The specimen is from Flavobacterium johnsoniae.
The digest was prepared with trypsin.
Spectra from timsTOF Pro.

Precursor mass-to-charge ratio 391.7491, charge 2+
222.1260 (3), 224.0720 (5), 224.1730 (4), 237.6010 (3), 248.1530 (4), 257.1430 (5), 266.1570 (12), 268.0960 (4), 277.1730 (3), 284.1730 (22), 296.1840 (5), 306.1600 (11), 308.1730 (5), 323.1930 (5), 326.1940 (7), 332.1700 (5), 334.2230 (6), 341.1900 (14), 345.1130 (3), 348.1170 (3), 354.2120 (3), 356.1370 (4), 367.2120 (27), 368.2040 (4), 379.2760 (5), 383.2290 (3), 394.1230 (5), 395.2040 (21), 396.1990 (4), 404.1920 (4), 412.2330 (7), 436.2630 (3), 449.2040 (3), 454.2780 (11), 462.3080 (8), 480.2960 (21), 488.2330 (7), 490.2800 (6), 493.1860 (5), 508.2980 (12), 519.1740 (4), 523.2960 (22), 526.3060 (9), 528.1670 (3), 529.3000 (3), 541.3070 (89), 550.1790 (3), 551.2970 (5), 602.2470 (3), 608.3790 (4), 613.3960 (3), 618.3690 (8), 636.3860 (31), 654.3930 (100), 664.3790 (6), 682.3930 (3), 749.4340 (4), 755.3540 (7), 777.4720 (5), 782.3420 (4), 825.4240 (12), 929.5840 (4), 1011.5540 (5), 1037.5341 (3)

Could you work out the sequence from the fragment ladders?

Neutral precursor mass: 781.484 Da, from m/z 391.7491 at charge 2+.

y series, read from the C-terminus, starting from water plus a proton (19.018):
y2 284.1730: +265.1552 = tentatively H + K, order unknown
y3 341.1900: +57.0170 = G
y4 454.2780: +113.0880 = L/I
y5 541.3070: +87.0290 = S
y6 654.3930: +113.0860 = L/I
The gap from the last y ion to the whole peptide (MH+) is 128.10, which corresponds to K

These singly charged ions give only part of the sequence: KLSLG[265.1552 Da]. I and L are not distinguished.

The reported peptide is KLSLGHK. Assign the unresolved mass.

- HK: calculated 265.154, observed 265.1552
Total: 781.481 Da calculated, 781.484 Da from the precursor.

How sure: high
Matched peaks: 224.1730 -> b2-H2O, 284.1730 -> y2, 308.1730 -> internal-LGH, 341.1900 -> y3, 383.2290 -> p-NH3 2+, 395.2040 -> internal-SLGH, 454.2780 -> y4, 523.2960 -> y5-H2O, 541.3070 -> y5, 618.3690 -> b6-H2O, 636.3860 -> b6, 654.3930 -> y6